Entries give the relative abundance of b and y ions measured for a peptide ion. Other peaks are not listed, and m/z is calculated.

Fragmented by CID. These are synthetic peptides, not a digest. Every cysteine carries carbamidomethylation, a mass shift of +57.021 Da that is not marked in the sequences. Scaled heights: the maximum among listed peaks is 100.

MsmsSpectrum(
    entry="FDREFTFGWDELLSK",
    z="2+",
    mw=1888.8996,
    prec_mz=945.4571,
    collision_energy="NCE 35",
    ms2={347.229: (7, "y_3+"), 419.204: (3, "b_3+"), 460.313: (11, "y_4+"), 472.219: (1, "b_7++"), 548.246: (4, "b_4+"), 589.356: (27, "y_5+"), 593.769: (1, "b_9++"), 651.283: (6, "b_10++"), 695.315: (11, "b_5+"), 704.383: (13, "y_6+"), 715.804: (6, "b_11++"), 736.359: (2, "y_12++"), 772.346: (7, "b_12++"), 796.362: (11, "b_6+"), 814.409: (100, "y_13++"), 828.888: (2, "b_13++"), 871.923: (3, "y_14++"), 872.404: (8, "b_14++"), 890.462: (6, "y_7+"), 947.483: (1, "y_8+"), 1000.452: (8, "b_8+"), 1094.552: (11, "y_9+"), 1186.532: (19, "b_9+"), 1195.599: (8, "y_10+"), 1301.559: (43, "b_10+"), 1342.668: (5, "y_11+"), 1430.601: (22, "b_11+"), 1471.710: (4, "y_12+"), 1543.685: (21, "b_12+"), 1656.769: (26, "b_13+"), 1743.801: (7, "b_14+")}
)

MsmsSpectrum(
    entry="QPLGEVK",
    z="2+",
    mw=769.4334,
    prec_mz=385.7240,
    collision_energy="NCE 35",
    ms2={147.113: (22, "y_1+"), 216.626: (2, "y_4++"), 226.119: (3, "b_2+"), 246.181: (100, "y_2+"), 273.168: (41, "y_5++"), 321.695: (52, "y_6++"), 339.203: (6, "b_3+"), 375.224: (14, "y_3+"), 396.224: (1, "b_4+"), 432.245: (99, "y_4+"), 525.267: (11, "b_5+"), 545.329: (23, "y_5+"), 624.335: (8, "b_6+"), 642.382: (9, "y_6+")}
)

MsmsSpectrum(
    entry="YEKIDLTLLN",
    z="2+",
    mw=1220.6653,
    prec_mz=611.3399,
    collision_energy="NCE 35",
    ms2={246.145: (28, "y_2+"), 293.113: (14, "b_2+"), 325.163: (1, "b_5++"), 359.229: (14, "y_3+"), 421.208: (14, "b_3+"), 432.229: (2, "b_7++"), 460.277: (34, "y_4+"), 465.287: (1, "y_8++"), 488.771: (46, "b_8++"), 534.292: (14, "b_4+"), 545.313: (56, "b_9++"), 573.361: (13, "y_5+"), 649.319: (19, "b_5+"), 688.388: (7, "y_6+"), 762.403: (55, "b_6+"), 801.472: (8, "y_7+"), 863.451: (40, "b_7+"), 929.567: (29, "y_8+"), 976.535: (100, "b_8+"), 1058.609: (1, "y_9+"), 1089.619: (86, "b_9+")}
)

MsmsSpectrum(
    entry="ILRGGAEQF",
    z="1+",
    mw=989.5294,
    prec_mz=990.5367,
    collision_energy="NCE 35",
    ms2={294.145: (1, "y_2+"), 383.277: (16, "b_3+"), 423.187: (1, "y_3+"), 440.298: (2, "b_4+"), 494.225: (2, "y_4+"), 497.319: (3, "b_5+"), 551.246: (8, "y_5+"), 568.357: (8, "b_6+"), 608.267: (3, "y_6+"), 697.399: (100, "b_7+"), 764.369: (11, "y_7+"), 825.458: (34, "b_8+"), 877.453: (5, "y_8+")}
)

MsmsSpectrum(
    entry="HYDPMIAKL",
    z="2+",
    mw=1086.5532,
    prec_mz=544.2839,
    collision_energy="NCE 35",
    ms2={257.108: (1, "b_4++"), 260.197: (16, "y_2+"), 288.183: (1, "y_5++"), 301.130: (29, "b_2+"), 331.234: (15, "y_3+"), 336.709: (1, "y_6++"), 379.171: (4, "b_6++"), 394.223: (1, "y_7++"), 414.689: (4, "b_7++"), 416.156: (84, "b_3+"), 444.318: (4, "y_4+"), 478.737: (21, "b_8++"), 513.209: (4, "b_4+"), 575.359: (1, "y_5+"), 644.250: (15, "b_5+"), 672.411: (100, "y_6+"), 757.334: (58, "b_6+"), 787.438: (30, "y_7+"), 828.371: (99, "b_7+"), 950.502: (19, "y_8+"), 956.466: (6, "b_8+")}
)

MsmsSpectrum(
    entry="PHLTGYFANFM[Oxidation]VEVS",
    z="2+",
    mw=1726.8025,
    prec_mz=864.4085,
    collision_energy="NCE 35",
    ms2={334.161: (1, "y_3+"), 348.203: (1, "b_3+"), 408.706: (1, "b_7++"), 433.229: (1, "y_4+"), 444.224: (1, "b_8++"), 449.251: (2, "b_4+"), 501.246: (1, "b_9++"), 506.272: (2, "b_5+"), 574.780: (2, "b_10++"), 580.265: (2, "y_5+"), 648.298: (10, "b_11++"), 669.336: (10, "b_6+"), 697.832: (16, "b_12++"), 727.333: (6, "y_6+"), 762.353: (100, "b_13++"), 811.887: (63, "b_14++"), 815.882: (2, "y_14++"), 816.404: (10, "b_7+"), 841.376: (4, "y_7+"), 887.441: (8, "b_8+"), 912.413: (2, "y_8+"), 1001.484: (10, "b_9+"), 1059.482: (3, "y_9+"), 1148.552: (9, "b_10+"), 1222.545: (1, "y_10+"), 1279.566: (1, "y_11+"), 1295.588: (7, "b_11+"), 1380.614: (1, "y_12+"), 1394.656: (8, "b_12+"), 1493.698: (1, "y_13+"), 1523.699: (3, "b_13+"), 1622.767: (1, "b_14+")}
)

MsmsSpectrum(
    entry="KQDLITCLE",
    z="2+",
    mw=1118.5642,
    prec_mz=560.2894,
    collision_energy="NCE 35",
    ms2={243.140: (1, "b_4++"), 257.161: (1, "b_2+"), 261.145: (9, "y_2+"), 299.682: (1, "b_5++"), 350.205: (1, "b_6++"), 372.188: (2, "b_3+"), 421.175: (22, "y_3+"), 430.221: (4, "b_7++"), 485.272: (13, "b_4+"), 486.763: (22, "b_8++"), 522.223: (85, "y_4+"), 598.356: (100, "b_5+"), 635.307: (11, "y_5+"), 699.404: (20, "b_6+"), 748.391: (2, "y_6+"), 859.434: (21, "b_7+"), 863.418: (2, "y_7+"), 972.518: (30, "b_8+"), 991.477: (1, "y_8+")}
)

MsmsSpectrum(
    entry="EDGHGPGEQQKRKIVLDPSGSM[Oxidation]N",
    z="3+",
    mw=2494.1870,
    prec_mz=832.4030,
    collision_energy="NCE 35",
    ms2={245.077: (1, "b_2+"), 280.096: (1, "y_2+"), 297.119: (1, "b_6++"), 302.098: (1, "b_3+"), 325.630: (1, "b_7++"), 367.128: (1, "y_3+"), 390.151: (1, "b_8++"), 424.150: (1, "y_4+"), 439.157: (2, "b_4+"), 496.179: (2, "b_5+"), 511.182: (1, "y_5+"), 518.210: (1, "b_10++"), 582.257: (1, "b_11++"), 593.231: (1, "b_6+"), 608.234: (46, "y_6+"), 650.253: (1, "b_7+"), 660.308: (1, "b_12++"), 666.851: (1, "y_12++"), 723.261: (5, "y_7+"), 724.355: (4, "b_13++"), 730.898: (1, "y_13++"), 779.295: (2, "b_8+"), 780.898: (2, "b_14++"), 794.927: (1, "y_14++"), 836.345: (1, "y_8+"), 858.957: (1, "y_15++"), 886.974: (9, "b_16++"), 907.354: (1, "b_9+"), 923.478: (1, "y_16++"), 935.414: (77, "y_9+"), 944.487: (100, "b_17++"), 951.989: (1, "y_17++"), 993.014: (3, "b_18++"), 1000.515: (8, "y_18++"), 1029.026: (16, "y_19++"), 1035.413: (1, "b_10+"), 1036.530: (4, "b_19++"), 1048.498: (1, "y_10+"), 1065.040: (4, "b_20++"), 1097.555: (1, "y_20++"), 1108.556: (5, "b_21++"), 1126.066: (1, "y_21++"), 1163.508: (1, "b_11+"), 1176.593: (1, "y_11+"), 1182.074: (2, "b_22++"), 1319.609: (1, "b_12+"), 1332.694: (1, "y_12+")}
)

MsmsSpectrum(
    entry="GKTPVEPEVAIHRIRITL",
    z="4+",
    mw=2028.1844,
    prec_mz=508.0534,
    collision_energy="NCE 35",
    ms2={186.124: (2, "b_2+"), 192.616: (1, "b_4++"), 233.150: (1, "y_2+"), 242.150: (2, "b_5++"), 257.845: (1, "y_6+++"), 287.171: (1, "b_3+"), 303.531: (1, "y_7+++"), 306.671: (5, "b_6++"), 308.213: (1, "y_5++"), 341.226: (1, "y_8+++"), 346.234: (1, "y_3+"), 355.198: (1, "b_7++"), 364.905: (1, "y_9+++"), 384.224: (2, "b_4+"), 386.264: (1, "y_6++"), 397.928: (4, "y_10+++"), 419.719: (2, "b_8++"), 420.231: (1, "b_12+++"), 454.793: (4, "y_7++"), 469.253: (1, "b_9++"), 472.265: (2, "b_13+++"), 473.293: (100, "y_12+++"), 483.293: (6, "b_5+"), 502.335: (1, "y_4+"), 511.335: (1, "y_8++"), 516.307: (1, "y_13+++"), 546.854: (11, "y_9++"), 549.330: (1, "y_14+++"), 561.314: (1, "b_11++"), 561.993: (1, "b_15+++"), 581.681: (4, "y_15+++"), 596.388: (8, "y_10++"), 599.688: (1, "b_16+++"), 612.335: (10, "b_6+"), 615.363: (14, "y_16+++"), 615.419: (14, "y_5+"), 629.843: (1, "b_12++"), 633.371: (5, "b_17+++"), 660.909: (4, "y_11++"), 707.894: (1, "b_13++"), 709.388: (65, "b_7+"), 709.436: (65, "y_12++"), 771.520: (1, "y_6+"), 773.957: (2, "y_13++"), 823.491: (1, "y_14++"), 838.430: (1, "b_8+"), 842.486: (1, "b_15++"), 872.017: (1, "y_15++"), 937.499: (1, "b_9+"), 986.589: (1, "y_17++"), 1008.536: (1, "b_10+")}
)

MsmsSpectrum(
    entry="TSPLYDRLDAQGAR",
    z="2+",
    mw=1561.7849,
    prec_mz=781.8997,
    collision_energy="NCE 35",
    ms2={246.156: (1, "y_2+"), 286.140: (3, "b_3+"), 303.178: (2, "y_3+"), 399.224: (1, "b_4+"), 417.211: (1, "b_7++"), 431.236: (2, "y_4+"), 443.746: (41, "y_8++"), 501.260: (1, "y_9++"), 502.273: (90, "y_5+"), 531.267: (1, "b_9++"), 562.287: (1, "b_5+"), 582.791: (2, "y_10++"), 617.300: (10, "y_6+"), 630.815: (1, "b_11++"), 639.333: (1, "y_11++"), 659.325: (2, "b_12++"), 677.314: (2, "b_6+"), 687.860: (18, "y_12++"), 730.384: (9, "y_7+"), 731.376: (7, "y_13++"), 833.415: (4, "b_7+"), 886.485: (6, "y_8+"), 946.499: (3, "b_8+"), 1001.512: (1, "y_9+"), 1061.526: (100, "b_9+"), 1132.563: (3, "b_10+"), 1164.576: (1, "y_10+"), 1260.622: (6, "b_11+"), 1277.660: (1, "y_11+"), 1317.643: (2, "b_12+"), 1374.712: (1, "y_12+"), 1388.680: (9, "b_13+")}
)

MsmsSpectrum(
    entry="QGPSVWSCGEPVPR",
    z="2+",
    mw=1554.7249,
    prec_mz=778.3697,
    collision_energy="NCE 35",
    ms2={272.172: (22, "y_2+"), 283.140: (1, "b_3+"), 370.172: (1, "b_4+"), 371.240: (2, "y_3+"), 451.213: (9, "y_8++"), 468.293: (48, "y_4+"), 469.241: (31, "b_5+"), 597.336: (7, "y_5+"), 637.303: (1, "y_11++"), 654.357: (10, "y_6+"), 655.320: (12, "b_6+"), 742.352: (1, "b_7+"), 814.388: (9, "y_7+"), 901.420: (26, "y_8+"), 902.383: (34, "b_8+"), 959.404: (1, "b_9+"), 1087.499: (37, "y_9+"), 1088.447: (100, "b_10+"), 1185.499: (1, "b_11+"), 1186.567: (2, "y_10+"), 1273.599: (1, "y_11+"), 1284.568: (3, "b_12+"), 1370.652: (1, "y_12+")}
)

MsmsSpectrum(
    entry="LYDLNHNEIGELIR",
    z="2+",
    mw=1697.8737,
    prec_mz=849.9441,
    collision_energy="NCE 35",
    ms2={277.155: (4, "b_2+"), 288.203: (5, "y_2+"), 392.182: (27, "b_3+"), 401.287: (25, "y_3+"), 415.243: (3, "y_7++"), 472.264: (3, "y_8++"), 500.230: (5, "b_8++"), 505.266: (3, "b_4+"), 530.330: (11, "y_4+"), 540.793: (16, "y_9++"), 585.283: (7, "b_10++"), 587.351: (87, "y_5+"), 597.815: (11, "y_10++"), 619.309: (10, "b_5+"), 649.804: (6, "b_11++"), 654.357: (34, "y_11++"), 700.435: (49, "y_6+"), 706.346: (13, "b_12++"), 711.870: (55, "y_12++"), 756.367: (46, "b_6+"), 762.888: (7, "b_13++"), 829.478: (39, "y_7+"), 870.410: (15, "b_7+"), 943.521: (96, "y_8+"), 999.453: (26, "b_8+"), 1080.580: (100, "y_9+"), 1112.537: (42, "b_9+"), 1169.559: (5, "b_10+"), 1194.623: (55, "y_10+"), 1298.601: (20, "b_11+"), 1307.707: (7, "y_11+"), 1411.685: (11, "b_12+"), 1422.734: (13, "y_12+"), 1524.769: (20, "b_13+"), 1585.797: (1, "y_13+")}
)